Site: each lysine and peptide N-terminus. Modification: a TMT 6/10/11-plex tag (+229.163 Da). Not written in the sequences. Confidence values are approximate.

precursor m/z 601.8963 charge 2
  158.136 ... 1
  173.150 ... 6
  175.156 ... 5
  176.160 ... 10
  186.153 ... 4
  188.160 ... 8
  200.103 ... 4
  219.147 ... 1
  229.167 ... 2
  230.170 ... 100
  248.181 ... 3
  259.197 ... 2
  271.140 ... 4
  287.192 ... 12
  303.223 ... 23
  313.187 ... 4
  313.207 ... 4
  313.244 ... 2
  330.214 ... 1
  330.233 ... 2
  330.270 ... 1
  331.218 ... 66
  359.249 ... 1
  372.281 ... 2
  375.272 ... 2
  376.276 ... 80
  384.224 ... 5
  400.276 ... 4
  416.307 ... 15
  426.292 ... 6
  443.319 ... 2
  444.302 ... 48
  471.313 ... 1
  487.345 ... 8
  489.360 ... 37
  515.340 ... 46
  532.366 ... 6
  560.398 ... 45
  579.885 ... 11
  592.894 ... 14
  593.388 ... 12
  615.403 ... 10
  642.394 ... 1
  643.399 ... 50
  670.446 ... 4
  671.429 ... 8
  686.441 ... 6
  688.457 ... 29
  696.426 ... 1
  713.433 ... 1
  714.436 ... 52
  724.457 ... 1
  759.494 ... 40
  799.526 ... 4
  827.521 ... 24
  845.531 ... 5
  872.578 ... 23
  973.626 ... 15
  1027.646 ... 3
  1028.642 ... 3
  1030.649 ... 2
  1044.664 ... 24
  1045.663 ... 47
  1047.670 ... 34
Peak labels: 376.276 [y1 +K]; 489.360 [y2 +I]; 560.398 [y3 +A]; 688.457 [y4 +Q]; 759.494 [y5 +A]; 872.578 [y6 +L]; 331.218 [b1 +T]; 444.302 [b2 +L]; 515.340 [b3 +A]; 643.399 [b4 +Q]; 714.436 [b5 +A]; 827.521 [b6 +I]; 359.249 [y1-NH3]; 670.446 [y4-H2O]; 671.429 [y4-NH3]; 426.292 [b2-H2O]; 696.426 [b5-H2O]; 303.223 [a1]; 416.307 [a2]; 487.345 [a3]; 615.403 [a4]; 686.441 [a5]; 799.526 [a6]; 592.894 [precursor-H2O^2+]; 593.388 [precursor-NH3^2+]; 200.103 [internal AQ]; 271.140 [internal AQA]; 313.187 [internal LAQ]; 384.224 [internal LAQA]; 230.170 [cleaved tag]
Putative peptide: TLAQAIK [confident]
Chemical formula: C49[13C]8H101N11[15N]2O14
Calculated mass: 1201.7800 Da
Bond coverage: 6 of 6
Neutral mass: 1201.778 Da

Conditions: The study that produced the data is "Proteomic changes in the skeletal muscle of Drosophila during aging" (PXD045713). Taxon: Drosophila melanogaster. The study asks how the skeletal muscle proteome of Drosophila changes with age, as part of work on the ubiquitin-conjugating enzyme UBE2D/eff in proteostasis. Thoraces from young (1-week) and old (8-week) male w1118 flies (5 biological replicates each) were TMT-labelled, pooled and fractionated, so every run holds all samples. The proteins were cleaved with trypsin. Instrument = Orbitrap Fusion; fragmentation = HCD.